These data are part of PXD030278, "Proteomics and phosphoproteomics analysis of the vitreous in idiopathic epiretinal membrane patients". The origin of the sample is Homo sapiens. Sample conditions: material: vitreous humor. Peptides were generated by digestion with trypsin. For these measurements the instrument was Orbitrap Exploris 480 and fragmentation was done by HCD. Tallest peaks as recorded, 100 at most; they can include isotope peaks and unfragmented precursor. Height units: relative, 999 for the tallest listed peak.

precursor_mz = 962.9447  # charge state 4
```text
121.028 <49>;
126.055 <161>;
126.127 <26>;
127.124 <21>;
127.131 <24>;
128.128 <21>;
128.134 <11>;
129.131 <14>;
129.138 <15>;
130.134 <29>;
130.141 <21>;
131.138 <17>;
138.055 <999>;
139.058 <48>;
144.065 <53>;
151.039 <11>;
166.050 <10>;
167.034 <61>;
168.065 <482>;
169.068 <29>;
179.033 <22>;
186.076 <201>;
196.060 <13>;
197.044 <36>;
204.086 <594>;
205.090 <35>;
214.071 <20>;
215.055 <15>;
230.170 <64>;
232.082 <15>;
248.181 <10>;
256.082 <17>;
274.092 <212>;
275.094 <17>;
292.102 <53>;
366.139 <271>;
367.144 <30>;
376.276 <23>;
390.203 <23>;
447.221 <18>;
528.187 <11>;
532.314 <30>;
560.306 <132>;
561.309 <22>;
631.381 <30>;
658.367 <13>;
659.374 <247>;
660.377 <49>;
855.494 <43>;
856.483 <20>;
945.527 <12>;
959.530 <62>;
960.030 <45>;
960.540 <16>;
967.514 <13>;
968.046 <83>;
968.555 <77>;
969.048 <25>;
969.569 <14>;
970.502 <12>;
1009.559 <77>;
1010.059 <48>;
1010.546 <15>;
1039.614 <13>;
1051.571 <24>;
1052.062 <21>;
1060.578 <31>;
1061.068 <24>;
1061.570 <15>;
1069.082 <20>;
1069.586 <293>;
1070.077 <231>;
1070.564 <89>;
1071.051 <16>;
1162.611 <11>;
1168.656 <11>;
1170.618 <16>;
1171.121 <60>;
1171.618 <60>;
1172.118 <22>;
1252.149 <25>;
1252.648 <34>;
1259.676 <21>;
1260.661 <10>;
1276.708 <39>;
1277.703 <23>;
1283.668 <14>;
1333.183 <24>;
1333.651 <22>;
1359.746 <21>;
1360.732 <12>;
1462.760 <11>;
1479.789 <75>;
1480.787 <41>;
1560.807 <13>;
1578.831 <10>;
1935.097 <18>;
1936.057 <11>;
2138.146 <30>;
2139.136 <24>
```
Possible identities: {"[+229.1629]-C[+57.0215]GLVPVLAENYN[+1913.6770]K[+229.1629]": "90%"}
Theoretical neutral mass: 3847.7471 Da | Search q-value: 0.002 | Protein match: Serotransferrin (TF, P02787) | Taxon: Homo sapiens | Observed mass: 3847.750 Da
Assignments: 138.055 -> oxonium HexNAc fragment, 204.086 -> oxonium HexNAc, 168.065 -> oxonium HexNAc-2H2O, 1069.586 -> Y1^2+, 366.139 -> oxonium HexHexNAc, 659.374 -> b4, 274.092 -> oxonium NeuAc-H2O, 186.076 -> oxonium HexNAc-H2O, 560.306 -> b3, 968.046 -> Y0^2+, 968.555 -> Y0^2+ iso1, 230.170 -> tag ion, 1171.618 -> Y2^2+ iso1, 1171.121 -> Y2^2+, 292.102 -> oxonium NeuAc, 144.065 -> oxonium HexNAc fragment, 660.377 -> b4 iso1, 139.058 -> oxonium HexNAc fragment iso1, 855.494 -> b6, 1276.708 -> y9, 205.090 -> oxonium HexNAc iso1, 1252.648 -> Y3^2+ iso1, 631.381 -> a4, 367.144 -> oxonium HexHexNAc iso1, 532.314 -> a3, 2138.146 -> Y1, 130.134 -> reporter ion, 169.068 -> oxonium HexNAc-2H2O iso1, 126.127 -> reporter ion, 1252.149 -> Y3^2+, 127.131 -> reporter ion, 1333.183 -> Y4^2+, 2139.136 -> Y1 iso1, 376.276 -> y1, 390.203 -> b1, 1277.703 -> y9 iso1, 1172.118 -> Y2^2+ iso2, 561.309 -> b3 iso1, 127.124 -> reporter ion, 130.141 -> reporter ion, 1259.676 -> y9-NH3, 128.128 -> reporter ion, 447.221 -> b2, 131.138 -> reporter ion, 275.094 -> oxonium NeuAc-H2O iso1, 129.138 -> reporter ion, 129.131 -> reporter ion, 1039.614 -> b8, 528.187 -> oxonium Hex2HexNAc, 128.134 -> reporter ion, 1168.656 -> b9